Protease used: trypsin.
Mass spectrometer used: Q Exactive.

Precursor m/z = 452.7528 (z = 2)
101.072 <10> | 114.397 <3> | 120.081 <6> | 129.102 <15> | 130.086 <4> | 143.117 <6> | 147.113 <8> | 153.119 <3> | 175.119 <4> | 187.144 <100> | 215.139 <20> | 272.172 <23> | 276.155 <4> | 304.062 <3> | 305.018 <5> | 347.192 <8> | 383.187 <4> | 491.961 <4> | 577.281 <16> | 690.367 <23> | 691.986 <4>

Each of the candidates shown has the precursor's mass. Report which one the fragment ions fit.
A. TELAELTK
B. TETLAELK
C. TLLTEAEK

TLLTEAEK, option C.

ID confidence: confident, 99%
Peak assignments:
- 147.113: y1+
- 276.155: y2+
- 347.192: y3+
- 577.281: y5+
- 690.367: y6+
- 215.139: b2+
- 129.102: y1-H2O+
- 130.086: y1-NH3+
- 187.144: a2+